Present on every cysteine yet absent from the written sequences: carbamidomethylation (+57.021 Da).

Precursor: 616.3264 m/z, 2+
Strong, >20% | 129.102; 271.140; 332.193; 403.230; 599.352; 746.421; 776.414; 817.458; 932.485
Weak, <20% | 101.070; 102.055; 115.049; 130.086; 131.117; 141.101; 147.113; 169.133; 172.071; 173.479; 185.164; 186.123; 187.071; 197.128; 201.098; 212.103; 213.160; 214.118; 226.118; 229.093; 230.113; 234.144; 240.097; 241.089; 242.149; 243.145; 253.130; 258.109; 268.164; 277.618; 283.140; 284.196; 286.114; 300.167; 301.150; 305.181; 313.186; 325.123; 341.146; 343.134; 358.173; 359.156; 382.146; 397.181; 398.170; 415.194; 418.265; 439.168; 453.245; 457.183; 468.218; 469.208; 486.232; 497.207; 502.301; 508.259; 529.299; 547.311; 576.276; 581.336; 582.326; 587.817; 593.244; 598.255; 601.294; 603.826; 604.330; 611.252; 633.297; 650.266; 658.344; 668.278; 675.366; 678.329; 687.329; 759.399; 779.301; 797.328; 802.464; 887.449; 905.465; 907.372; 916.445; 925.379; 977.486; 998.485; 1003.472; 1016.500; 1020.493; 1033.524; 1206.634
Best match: GK[GG]DAFPVAGQK (confidence 99%)
Modified residues: a diglycine remnant of ubiquitin on K2
Chemical formula: C54H86N16O17
Calculated monoisotopic mass: 1230.6357 Da
Mass error: +2.1 ppm
Intensity explained: 44%
Cleavages seen: 9 of 10
Species: Mus musculus
Observed mass: 1230.638 Da
Stretches of unproven order: G9-Q10
Matched peaks: 147.113 [y1], 332.193 [y3], 403.230 [y4], 502.301 [y5], 599.352 [y6], 746.421 [y7], 817.458 [y8], 932.485 [y9], 587.817 [y10++], 300.167 [b2], 415.194 [b3], 486.232 [b4], 633.297 [b5], 129.102 [y1-H2O], 130.086 [y1-NH3], 582.326 [y6-NH3], 283.140 [b2-NH3], 397.181 [b3-H2O], 398.170 [b3-NH3], 468.218 [b4-H2O], 469.208 [b4-NH3], 268.164 [internal PVA], 453.245 [internal PVAGQ], 576.276 [internal K[GG]DAF], 101.070 [immonium Q]

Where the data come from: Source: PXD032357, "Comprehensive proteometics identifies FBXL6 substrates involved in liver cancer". The sample derives from Mus musculus. Conditions of this sample: material: liver tissue; health: normal tissue. Proteins were digested with trypsin. Peptides were fragmented with HCD and the spectra were recorded on Orbitrap Fusion.